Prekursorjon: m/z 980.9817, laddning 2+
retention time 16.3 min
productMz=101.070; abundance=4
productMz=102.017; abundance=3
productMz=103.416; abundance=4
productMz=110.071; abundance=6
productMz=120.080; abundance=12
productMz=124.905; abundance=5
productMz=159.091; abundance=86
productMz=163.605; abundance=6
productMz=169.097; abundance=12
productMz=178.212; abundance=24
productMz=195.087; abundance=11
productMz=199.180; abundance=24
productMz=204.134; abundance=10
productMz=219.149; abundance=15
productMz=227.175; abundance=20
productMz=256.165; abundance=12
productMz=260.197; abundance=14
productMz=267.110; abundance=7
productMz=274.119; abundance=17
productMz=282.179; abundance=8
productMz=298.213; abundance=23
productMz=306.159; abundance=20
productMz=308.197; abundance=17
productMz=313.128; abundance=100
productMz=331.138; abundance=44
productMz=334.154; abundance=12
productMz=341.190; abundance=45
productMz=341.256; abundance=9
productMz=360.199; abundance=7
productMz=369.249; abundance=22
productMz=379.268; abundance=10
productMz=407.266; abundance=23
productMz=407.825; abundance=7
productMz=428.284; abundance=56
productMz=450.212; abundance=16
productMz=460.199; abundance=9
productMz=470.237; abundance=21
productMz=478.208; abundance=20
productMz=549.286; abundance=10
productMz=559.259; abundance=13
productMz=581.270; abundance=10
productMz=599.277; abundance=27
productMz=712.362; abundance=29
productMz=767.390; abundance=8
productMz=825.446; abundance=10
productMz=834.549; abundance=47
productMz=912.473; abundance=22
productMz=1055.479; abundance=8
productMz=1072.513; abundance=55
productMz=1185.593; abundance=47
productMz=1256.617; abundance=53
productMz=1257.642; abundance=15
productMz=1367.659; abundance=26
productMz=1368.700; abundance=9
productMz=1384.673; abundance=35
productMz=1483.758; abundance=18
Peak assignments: Imm-Q 101.070, Imm-H 110.071, Imm-F 120.080, Imm-W 159.091, int(HG) 195.087, int(IL-CO) 199.180, y2 204.134, int(IL) 227.175, int(EH) 267.110, int(SW) 274.119, int(WF-CO) 306.159, b3-H2O 313.128, b3 331.138, int(WF) 334.154, y3 341.190, a4 450.212, b4-H2O 460.199, y4 470.237, b4 478.208, b5-H2O 559.259, y5-H2O 581.270, y5 599.277, y6 712.362, y7 825.446, y8 912.473, y9-NH3 1055.479, y9 1072.513, y10 1185.593, y11 1256.617, y12-NH3 1367.659, y12 1384.673, y13 1483.758
Putative IDs:
* GSWFVQALC[Carbamidomethyl]SILEEHGK (firm, 99%)
Modifications: carbamidomethylation on C9
Molecular formula: C88H133N23O26S
Explained intensity: 70%
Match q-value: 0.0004
Order not shown by the fragments: G1-W3, G16-K17

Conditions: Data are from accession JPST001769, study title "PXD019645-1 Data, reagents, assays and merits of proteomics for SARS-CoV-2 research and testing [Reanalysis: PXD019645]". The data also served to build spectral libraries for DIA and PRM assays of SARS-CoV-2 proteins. The protease here was trypsin. Measurements were performed with Orbitrap Fusion Lumos as the instrument.